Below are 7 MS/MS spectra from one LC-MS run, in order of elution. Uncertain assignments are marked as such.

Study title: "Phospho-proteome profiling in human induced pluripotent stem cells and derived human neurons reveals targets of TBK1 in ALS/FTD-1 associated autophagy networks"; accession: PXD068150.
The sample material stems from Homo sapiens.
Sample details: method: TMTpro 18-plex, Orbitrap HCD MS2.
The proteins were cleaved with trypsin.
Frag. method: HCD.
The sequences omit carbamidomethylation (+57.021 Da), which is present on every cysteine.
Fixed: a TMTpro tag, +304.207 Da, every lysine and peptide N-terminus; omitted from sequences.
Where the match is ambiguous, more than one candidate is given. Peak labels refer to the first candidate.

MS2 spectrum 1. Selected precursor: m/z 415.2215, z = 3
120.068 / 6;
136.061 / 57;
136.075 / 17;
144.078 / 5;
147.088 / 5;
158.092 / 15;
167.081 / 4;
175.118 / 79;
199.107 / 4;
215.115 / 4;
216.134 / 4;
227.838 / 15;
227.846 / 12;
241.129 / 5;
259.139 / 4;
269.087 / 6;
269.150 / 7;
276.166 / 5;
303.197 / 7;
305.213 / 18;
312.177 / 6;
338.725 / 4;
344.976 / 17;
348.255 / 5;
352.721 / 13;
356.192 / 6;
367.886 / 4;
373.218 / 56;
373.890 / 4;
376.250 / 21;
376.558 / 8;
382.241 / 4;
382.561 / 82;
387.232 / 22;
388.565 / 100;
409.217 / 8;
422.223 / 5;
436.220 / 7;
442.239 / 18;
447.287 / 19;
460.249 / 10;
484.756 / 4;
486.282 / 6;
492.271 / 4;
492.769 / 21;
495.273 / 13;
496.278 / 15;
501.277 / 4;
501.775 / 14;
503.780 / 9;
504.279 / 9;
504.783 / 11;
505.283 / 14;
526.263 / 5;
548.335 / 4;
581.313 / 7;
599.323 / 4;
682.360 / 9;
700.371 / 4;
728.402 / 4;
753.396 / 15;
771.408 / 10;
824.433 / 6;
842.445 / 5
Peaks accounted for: [(175.118, "y1"), (276.166, "y2"), (373.218, "y3"), (376.250, "b1"), (447.287, "b2"), (548.335, "b3"), (352.721, "b4 2+"), (436.220, "b5 2+"), (158.092, "y1-NH3"), (259.139, "y2-NH3"), (356.192, "y3-NH3"), (442.239, "y4-H3PO4"), (387.232, "b5-H3PO4 2+"), (486.282, "b7-H3PO4 2+"), (526.263, "b7-H2O 2+"), (348.255, "a1"), (382.561, "precursor-H3PO4 3+"), (409.217, "precursor-H2O 3+"), (199.107, "int. PT"), (305.213, "tag ion")]
Match: AATRS[Phospho]PTR
Confidence: strong, 95%
Bond coverage: 7 of 7; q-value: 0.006; Taxon: Homo sapiens; Neutral mass: 1242.643 Da; Order taken from the database: none

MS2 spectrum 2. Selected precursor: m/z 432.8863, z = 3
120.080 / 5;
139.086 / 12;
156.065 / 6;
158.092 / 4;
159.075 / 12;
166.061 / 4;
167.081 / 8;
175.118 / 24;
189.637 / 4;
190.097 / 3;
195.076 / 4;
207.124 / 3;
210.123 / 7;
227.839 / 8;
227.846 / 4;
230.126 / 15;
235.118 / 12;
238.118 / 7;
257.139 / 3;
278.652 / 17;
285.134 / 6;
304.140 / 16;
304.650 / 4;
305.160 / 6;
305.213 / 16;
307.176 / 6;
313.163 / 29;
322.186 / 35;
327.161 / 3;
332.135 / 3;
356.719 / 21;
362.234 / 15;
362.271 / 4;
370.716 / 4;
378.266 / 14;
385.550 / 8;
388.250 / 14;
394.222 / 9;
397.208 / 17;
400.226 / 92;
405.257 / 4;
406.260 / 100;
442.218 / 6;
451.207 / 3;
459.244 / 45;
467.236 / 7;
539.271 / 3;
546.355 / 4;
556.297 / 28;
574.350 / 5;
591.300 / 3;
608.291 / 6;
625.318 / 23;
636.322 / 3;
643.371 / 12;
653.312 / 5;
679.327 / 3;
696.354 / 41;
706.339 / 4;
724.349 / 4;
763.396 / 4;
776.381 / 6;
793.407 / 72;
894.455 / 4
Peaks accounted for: [(175.118, "y1"), (322.186, "y2"), (459.244, "y3"), (230.126, "y3 2+"), (556.297, "y4"), (278.652, "y4 2+"), (406.260, "b1"), (574.350, "b3"), (158.092, "y1-NH3"), (305.160, "y2-NH3"), (442.218, "y3-NH3"), (539.271, "y4-NH3"), (625.318, "y5-H3PO4"), (313.163, "y5-H3PO4 2+"), (696.354, "y6-H3PO4"), (793.407, "y7-H3PO4"), (397.208, "y7-H3PO4 2+"), (643.371, "b4-H3PO4"), (378.266, "a1"), (546.355, "a3"), (400.226, "precursor-H3PO4 3+"), (207.124, "int. PH-CO"), (235.118, "int. PH"), (257.139, "int. HF-CO"), (285.134, "int. HF"), (120.080, "immonium F"), (305.213, "tag ion")]
Match: TPAS[Phospho]PHFR
Confidence: very strong, 99%
Bond coverage: 6 of 7; Taxon: Homo sapiens; Neutral mass: 1295.637 Da; Order taken from the database: P2-A3

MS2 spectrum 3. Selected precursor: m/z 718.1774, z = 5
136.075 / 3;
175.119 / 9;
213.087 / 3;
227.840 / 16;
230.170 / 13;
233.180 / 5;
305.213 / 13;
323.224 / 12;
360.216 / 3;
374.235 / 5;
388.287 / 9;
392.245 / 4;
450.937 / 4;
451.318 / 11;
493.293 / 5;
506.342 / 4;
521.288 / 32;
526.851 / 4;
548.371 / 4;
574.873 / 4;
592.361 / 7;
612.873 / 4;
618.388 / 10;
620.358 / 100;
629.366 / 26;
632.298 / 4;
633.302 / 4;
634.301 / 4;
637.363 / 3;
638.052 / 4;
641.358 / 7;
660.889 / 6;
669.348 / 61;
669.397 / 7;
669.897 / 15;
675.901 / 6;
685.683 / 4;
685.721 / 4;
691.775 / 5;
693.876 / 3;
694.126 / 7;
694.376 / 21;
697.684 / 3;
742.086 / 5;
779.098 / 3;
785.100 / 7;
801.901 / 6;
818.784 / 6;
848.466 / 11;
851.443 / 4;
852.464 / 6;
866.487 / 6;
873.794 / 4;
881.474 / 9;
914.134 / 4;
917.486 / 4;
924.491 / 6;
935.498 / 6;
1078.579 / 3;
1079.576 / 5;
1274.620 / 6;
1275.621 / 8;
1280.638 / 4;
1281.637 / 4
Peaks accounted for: [(451.318, "y1"), (506.342, "y3 2+"), (574.873, "y4 2+"), (618.388, "y5 2+"), (392.245, "b1"), (521.288, "b2"), (620.358, "b3"), (848.466, "b5"), (935.498, "b6"), (917.486, "b6-H2O"), (493.293, "a2"), (592.361, "a3"), (305.213, "tag ion")]
Match: SEVVESTTES[Phospho]QDKENSHQKK
Confidence: very weak, 35%
Also possible: SEVVESTT[Phospho]ESQDKENSHQKK - very weak, 25%; SEVVEST[Phospho]TESQDKENSHQKK - very weak, 15%; SEVVESTTESQDKENS[Phospho]HQKK - very weak, 10%
These differ only in where the modification sits.
Taxon: Homo sapiens; Neutral mass: 3585.851 Da

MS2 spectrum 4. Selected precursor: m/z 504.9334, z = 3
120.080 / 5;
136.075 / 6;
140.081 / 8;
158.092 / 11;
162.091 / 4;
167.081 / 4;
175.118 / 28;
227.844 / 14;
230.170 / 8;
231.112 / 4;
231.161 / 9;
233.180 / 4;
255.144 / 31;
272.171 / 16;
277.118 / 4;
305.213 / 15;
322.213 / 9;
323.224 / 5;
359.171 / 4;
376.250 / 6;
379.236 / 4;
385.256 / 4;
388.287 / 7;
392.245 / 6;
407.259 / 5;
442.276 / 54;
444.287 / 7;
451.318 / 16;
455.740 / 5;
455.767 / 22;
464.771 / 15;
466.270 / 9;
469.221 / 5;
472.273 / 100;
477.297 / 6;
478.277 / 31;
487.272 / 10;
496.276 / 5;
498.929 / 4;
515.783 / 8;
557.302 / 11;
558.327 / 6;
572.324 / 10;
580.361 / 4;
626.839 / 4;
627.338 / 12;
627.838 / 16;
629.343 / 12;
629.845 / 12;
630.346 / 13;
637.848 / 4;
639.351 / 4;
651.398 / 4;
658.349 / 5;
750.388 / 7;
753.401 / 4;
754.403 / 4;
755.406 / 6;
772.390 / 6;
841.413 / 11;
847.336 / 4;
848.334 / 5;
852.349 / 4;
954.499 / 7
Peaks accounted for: [(175.118, "y1"), (272.171, "y2"), (385.256, "y3"), (442.276, "y4"), (557.302, "y5"), (658.349, "y6"), (772.390, "y7"), (231.161, "b1 2+"), (158.092, "y1-NH3"), (255.144, "y2-NH3"), (841.413, "y8-H3PO4"), (954.499, "y9-H3PO4"), (322.213, "b3-H3PO4 2+"), (379.236, "b4-H3PO4 2+"), (487.272, "b6-H3PO4 2+"), (515.783, "b7-H3PO4 2+"), (572.324, "b8-H3PO4 2+"), (472.273, "precursor-H3PO4 3+"), (498.929, "precursor-H2O 3+"), (305.213, "tag ion")]
Match: RLS[Phospho]NTDGLPR
Confidence: very strong, 99%
Bond coverage: 8 of 9; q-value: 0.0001; Taxon: Homo sapiens; Neutral mass: 1511.778 Da; Order taken from the database: L2-S3

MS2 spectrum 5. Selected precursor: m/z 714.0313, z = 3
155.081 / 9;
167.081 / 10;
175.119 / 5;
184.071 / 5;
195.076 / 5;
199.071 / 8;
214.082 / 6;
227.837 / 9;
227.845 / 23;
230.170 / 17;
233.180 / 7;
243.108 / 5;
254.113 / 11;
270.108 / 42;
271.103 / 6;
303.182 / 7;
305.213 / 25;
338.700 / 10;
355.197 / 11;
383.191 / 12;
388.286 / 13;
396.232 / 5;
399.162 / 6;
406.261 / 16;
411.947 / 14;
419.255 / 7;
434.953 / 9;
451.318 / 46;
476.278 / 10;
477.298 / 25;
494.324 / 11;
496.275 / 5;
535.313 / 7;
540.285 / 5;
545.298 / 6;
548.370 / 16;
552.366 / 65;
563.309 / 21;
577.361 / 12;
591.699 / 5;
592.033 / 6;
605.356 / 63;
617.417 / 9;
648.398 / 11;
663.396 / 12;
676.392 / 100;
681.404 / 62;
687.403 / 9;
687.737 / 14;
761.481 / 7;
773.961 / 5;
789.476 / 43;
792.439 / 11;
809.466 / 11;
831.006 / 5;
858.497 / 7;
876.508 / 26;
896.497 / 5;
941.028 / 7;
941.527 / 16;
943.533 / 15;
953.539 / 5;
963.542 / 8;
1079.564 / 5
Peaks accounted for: [(451.318, "y1"), (552.366, "y2"), (681.404, "y3"), (809.466, "y4"), (896.497, "y5"), (406.261, "b1"), (477.298, "b2"), (605.356, "b3"), (676.392, "b4"), (789.476, "b5"), (876.508, "b6"), (963.542, "b7"), (663.396, "y3-H2O"), (792.439, "y4-NH3"), (396.232, "y4-H2O 2+"), (1079.564, "y8-H3PO4"), (540.285, "y8-H3PO4 2+"), (858.497, "b6-H2O"), (577.361, "a3"), (648.398, "a4"), (761.481, "a5"), (305.213, "tag ion")]
Match: TAQALSSGS[Phospho]GSQETK
Confidence: strong, 95%
Bond coverage: 12 of 14; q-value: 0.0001; Taxon: Homo sapiens; Neutral mass: 2139.072 Da; Order taken from the database: G8-G10

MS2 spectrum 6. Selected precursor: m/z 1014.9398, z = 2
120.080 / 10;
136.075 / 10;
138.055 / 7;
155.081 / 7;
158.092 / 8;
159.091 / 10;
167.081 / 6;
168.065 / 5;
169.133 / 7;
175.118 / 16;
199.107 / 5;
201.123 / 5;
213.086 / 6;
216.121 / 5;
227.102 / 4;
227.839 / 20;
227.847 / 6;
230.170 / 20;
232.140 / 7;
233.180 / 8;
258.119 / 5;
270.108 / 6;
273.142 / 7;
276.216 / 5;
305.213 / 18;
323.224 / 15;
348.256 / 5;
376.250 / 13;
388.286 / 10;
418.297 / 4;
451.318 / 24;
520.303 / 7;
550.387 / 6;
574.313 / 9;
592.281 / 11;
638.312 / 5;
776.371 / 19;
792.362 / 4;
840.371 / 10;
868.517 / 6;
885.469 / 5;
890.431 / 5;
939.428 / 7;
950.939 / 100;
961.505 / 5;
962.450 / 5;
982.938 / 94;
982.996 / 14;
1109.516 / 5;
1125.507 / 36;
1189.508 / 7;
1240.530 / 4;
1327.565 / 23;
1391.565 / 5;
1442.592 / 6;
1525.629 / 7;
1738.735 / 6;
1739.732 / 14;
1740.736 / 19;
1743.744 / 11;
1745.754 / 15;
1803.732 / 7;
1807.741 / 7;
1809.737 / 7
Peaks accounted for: [(175.118, "y1"), (232.140, "y2"), (1189.508, "y9"), (1391.565, "y11"), (376.250, "b1"), (638.312, "b3"), (840.371, "b5"), (158.092, "y1-NH3"), (592.281, "y5-CH4SO"), (792.362, "y7-CH4SO"), (939.428, "y8-CH4SO"), (1125.507, "y9-CH4SO"), (1240.530, "y10-CH4SO"), (1327.565, "y11-CH4SO"), (1442.592, "y12-CH4SO"), (574.313, "b3-CH4SO"), (776.371, "b5-CH4SO"), (962.450, "b6-CH4SO"), (1109.516, "b7-CH4SO"), (348.256, "a1"), (982.938, "precursor-CH4SO 2+"), (120.080, "immonium F"), (136.075, "immonium Y"), (159.091, "immonium W"), (305.213, "tag ion")]
Match: AM[Oxidation]DSDWFAENYM[Oxidation]GR
Confidence: strong, 90%
Bond coverage: 5 of 13; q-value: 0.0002; Taxon: Homo sapiens; Neutral mass: 2027.865 Da; Order taken from the database: M2-D3, S4-D5, W6-M12

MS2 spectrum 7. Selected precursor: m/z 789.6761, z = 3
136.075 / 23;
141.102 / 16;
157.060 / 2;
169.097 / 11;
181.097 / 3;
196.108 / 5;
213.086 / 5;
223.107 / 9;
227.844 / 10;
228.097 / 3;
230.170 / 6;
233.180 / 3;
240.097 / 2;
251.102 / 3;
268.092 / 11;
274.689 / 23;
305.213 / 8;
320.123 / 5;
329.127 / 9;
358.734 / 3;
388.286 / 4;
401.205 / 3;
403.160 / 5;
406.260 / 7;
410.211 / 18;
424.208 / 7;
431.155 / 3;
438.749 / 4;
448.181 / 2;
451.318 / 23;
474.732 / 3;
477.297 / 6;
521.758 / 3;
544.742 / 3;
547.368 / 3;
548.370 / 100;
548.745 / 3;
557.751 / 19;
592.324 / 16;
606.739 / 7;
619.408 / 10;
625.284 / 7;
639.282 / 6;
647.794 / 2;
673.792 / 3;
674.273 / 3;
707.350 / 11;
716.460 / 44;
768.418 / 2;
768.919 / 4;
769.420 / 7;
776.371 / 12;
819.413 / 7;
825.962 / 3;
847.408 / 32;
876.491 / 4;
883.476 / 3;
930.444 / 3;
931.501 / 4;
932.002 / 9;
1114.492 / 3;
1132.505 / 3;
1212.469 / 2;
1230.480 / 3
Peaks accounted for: [(451.318, "y1"), (548.370, "y2"), (274.689, "y2 2+"), (619.408, "y3"), (716.460, "y4"), (358.734, "y4 2+"), (876.491, "y5"), (438.749, "y5 2+"), (406.260, "b1"), (477.297, "b2"), (592.324, "b3"), (707.350, "b4"), (776.371, "b5-H3PO4"), (847.408, "b6-H3PO4"), (1230.480, "b9-H3PO4"), (141.102, "int. PA-CO"), (169.097, "int. PA"), (329.127, "int. CPA"), (136.075, "immonium Y"), (305.213, "tag ion")]
Match: TADDS[Phospho]ATS[Phospho]DYCPAPK
Confidence: moderate, 80%
Also possible: TADDS[Phospho]ATSDY[Phospho]CPAPK - very weak, 10%; TADDS[Phospho]AT[Phospho]SDYCPAPK - very weak, 5%
These differ only in where the modification sits.
Taxon: Homo sapiens; Neutral mass: 2366.006 Da